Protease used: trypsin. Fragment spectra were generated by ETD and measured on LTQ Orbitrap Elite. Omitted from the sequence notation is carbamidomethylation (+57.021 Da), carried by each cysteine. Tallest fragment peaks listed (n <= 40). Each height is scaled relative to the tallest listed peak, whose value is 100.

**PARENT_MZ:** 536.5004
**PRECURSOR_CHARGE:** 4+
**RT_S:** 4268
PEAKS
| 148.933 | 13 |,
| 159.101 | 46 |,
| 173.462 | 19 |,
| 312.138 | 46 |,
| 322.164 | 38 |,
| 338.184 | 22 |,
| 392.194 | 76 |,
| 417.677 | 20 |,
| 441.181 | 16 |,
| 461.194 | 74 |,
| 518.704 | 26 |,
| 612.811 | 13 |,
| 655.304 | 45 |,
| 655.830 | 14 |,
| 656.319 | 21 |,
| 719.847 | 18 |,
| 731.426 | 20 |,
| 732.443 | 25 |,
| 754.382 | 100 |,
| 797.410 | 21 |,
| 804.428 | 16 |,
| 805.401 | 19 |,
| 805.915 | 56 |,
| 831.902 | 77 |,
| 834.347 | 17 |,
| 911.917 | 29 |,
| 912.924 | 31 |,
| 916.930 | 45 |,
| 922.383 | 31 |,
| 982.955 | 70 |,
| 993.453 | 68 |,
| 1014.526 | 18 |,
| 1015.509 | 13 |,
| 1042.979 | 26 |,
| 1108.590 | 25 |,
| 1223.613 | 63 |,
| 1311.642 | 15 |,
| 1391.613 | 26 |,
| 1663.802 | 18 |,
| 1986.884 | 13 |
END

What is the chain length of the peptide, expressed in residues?
Its length is 17 residues.

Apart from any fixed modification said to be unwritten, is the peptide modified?
None.

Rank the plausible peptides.
1) YMEVTLRPTDSQSHCYR - 99%

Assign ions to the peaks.
- 754.382: c6
- 831.902: c14^2
- 461.194: z7^2
- 993.453: c16^2
- 1223.613: c10
- 159.101: z1
- 312.138: c2
- 655.304: z16^3
- 916.930: z15^2
- 322.164: z2
- 922.383: z7+H
- 911.917: c15^2
- 1391.613: z11+H
- 518.704: z8^2
- 1108.590: c9
- 338.184: y2
- 417.677: z6^2
- 719.847: c12^2
- 834.347: z6
- 441.181: c3
- 655.830: c11^2

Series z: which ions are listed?
z1, z2, z6, z7, z8, z15 and z16.

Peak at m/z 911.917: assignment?
The ion c15^2 accounts for m/z 911.917: the first 15 residues (YMEVTLRPTDSQSHC), charge 2+.

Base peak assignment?
Peak at m/z 754.382, assigned c6: the first 6 residues (YMEVTL), charge 1+.

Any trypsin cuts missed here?
Zero missed sites.